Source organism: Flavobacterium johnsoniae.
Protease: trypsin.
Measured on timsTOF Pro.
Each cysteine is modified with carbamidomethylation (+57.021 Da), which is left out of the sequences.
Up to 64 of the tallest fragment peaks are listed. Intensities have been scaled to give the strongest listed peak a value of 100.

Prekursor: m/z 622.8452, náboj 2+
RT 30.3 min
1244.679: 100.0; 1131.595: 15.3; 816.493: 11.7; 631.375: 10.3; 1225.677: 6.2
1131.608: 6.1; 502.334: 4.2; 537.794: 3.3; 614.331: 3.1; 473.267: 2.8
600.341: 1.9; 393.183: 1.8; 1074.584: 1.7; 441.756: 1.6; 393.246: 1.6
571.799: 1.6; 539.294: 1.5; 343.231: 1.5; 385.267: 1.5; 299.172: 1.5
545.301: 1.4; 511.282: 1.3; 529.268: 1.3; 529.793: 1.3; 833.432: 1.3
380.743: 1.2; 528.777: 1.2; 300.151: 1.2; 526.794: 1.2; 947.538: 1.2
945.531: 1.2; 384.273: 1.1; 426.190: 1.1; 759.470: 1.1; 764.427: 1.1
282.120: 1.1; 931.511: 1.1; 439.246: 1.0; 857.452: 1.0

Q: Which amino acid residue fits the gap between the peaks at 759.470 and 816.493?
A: Observed 57.023, residue mass 57.021, matched to glycine (G).

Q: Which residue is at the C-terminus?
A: Arginine [R].

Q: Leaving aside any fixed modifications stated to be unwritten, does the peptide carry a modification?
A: No, none to report.

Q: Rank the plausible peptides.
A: IGEEGKELLTR
Probability correct: 0.99
Not ruled out: none

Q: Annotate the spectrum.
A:
  502.33 y4
  631.38 y5
  759.47 y6
  816.49 y7
  945.53 y8
  473.27 y8++
  1074.58 y9
  537.79 y9++
  1131.60 y10
  300.15 b3
  614.33 prec-NH3++
  1244.68 prec

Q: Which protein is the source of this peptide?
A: GTP pyrophosphokinase (SAMN05444388_10639, A0A1M5PTW2), residues 497 to 507 (other genes whose proteins hold it: 1).

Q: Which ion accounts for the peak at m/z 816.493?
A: The ion at m/z 816.493 is y7, corresponding to the last 7 residues (GKELLTR), charge 1+.

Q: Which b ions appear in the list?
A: b3.

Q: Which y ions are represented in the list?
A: y4, y5, y6, y7, y8, y9 and y10.